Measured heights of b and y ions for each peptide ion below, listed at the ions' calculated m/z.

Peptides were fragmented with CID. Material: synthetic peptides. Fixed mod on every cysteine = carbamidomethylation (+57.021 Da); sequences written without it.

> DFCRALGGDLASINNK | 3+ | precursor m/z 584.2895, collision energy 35
244.645	1	y4^2+
261.156	3	y2
263.103	2	b2
288.161	2	y5^2+
323.680	2	y6^2+
325.639	1	b5^2+
375.199	13	y3
380.222	2	y7^2+
382.181	5	b6^2+
410.692	2	b7^2+
423.133	2	b3
437.735	2	y8^2+
439.203	3	b8^2+
466.246	5	y9^2+
488.283	13	y4
494.757	6	y10^2+
496.716	21	b9^2+
551.299	5	y11^2+
553.258	76	b10^2+
575.315	100	y5
579.234	1	b4
588.777	4	b11^2+
632.293	17	b12^2+
646.352	46	y6
650.271	6	b5
664.868	3	y13^2+
688.835	6	b13^2+
744.883	9	y14^2+
745.856	16	b14^2+
759.436	6	y7
763.356	13	b6
802.878	7	b15^2+
818.417	1	y15^2+
820.377	6	b7
874.463	1	y8
877.398	2	b8
931.484	2	y9
988.506	5	y10
992.425	12	b9
1105.510	1	b10

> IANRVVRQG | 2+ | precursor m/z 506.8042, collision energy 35
185.128	8	b2
204.098	5	y2
228.140	1	b4^2+
299.171	4	b3
327.208	4	b6^2+
357.722	11	y6^2+
360.199	20	y3
405.259	100	b7^2+
414.744	19	y7^2+
450.262	17	y8^2+
455.272	44	b4
459.267	29	y4
469.288	37	b8^2+
554.341	12	b5
558.336	43	y5
653.409	42	b6
714.437	1	y6
809.510	6	b7

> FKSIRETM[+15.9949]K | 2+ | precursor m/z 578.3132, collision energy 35
276.171	27	b2
395.196	13	y3
440.731	13	y7^2+
504.779	13	y8^2+
505.260	33	b8^2+
524.238	13	y4
680.340	7	y5
761.430	27	b6
793.424	13	y6
862.478	33	b7
880.456	100	y7
1008.551	13	y8
1009.514	20	b8

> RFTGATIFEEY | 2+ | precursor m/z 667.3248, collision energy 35
304.177	4	b2
311.124	10	y2
374.211	1	b7^2+
405.224	3	b3
440.166	7	y3
447.745	6	b8^2+
462.246	1	b4
512.267	23	b9^2+
533.283	14	b5
576.788	100	b10^2+
587.235	38	y4
634.331	12	b6
700.319	5	y5
747.415	68	b7
801.367	7	y6
894.483	31	b8
929.425	2	y8
1023.526	33	b9
1030.473	2	y9
1152.568	39	b10

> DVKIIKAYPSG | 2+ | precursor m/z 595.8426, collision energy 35
215.103	2	b2
260.124	30	y3
343.198	6	b3
368.205	1	y7^2+
384.753	1	b7^2+
423.187	13	y4
424.747	1	y8^2+
456.282	28	b4
466.284	2	b8^2+
488.795	100	y9^2+
494.225	5	y5
514.811	7	b9^2+
538.329	67	y10^2+
558.327	24	b10^2+
569.366	16	b5
622.320	17	y6
697.461	5	b6
735.404	64	y7
768.498	11	b7
848.488	60	y8
931.561	38	b8
976.583	8	y9

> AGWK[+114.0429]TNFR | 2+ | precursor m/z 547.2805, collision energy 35
175.119	5	y1
315.145	9	b3
322.187	12	y2
390.212	9	y5^2+
436.230	26	y3
483.251	100	y6^2+
511.762	30	y7^2+
537.278	70	y4
557.283	22	b4
658.331	10	b5
772.374	4	b6
779.416	40	y5
919.442	9	b7
965.495	2	y6

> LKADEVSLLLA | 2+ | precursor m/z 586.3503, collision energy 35
203.139	13	y2
242.186	4	b2
313.223	1	b3
316.223	6	y3
328.684	1	b6^2+
428.250	7	b4
429.307	5	y4
485.284	41	b9^2+
516.339	19	y5
529.808	26	y10^2+
541.826	100	b10^2+
557.293	15	b5
615.408	8	y6
656.361	36	b6
743.393	41	b7
744.450	19	y7
856.477	20	b8
930.514	4	y9
969.562	84	b9
1082.646	2	b10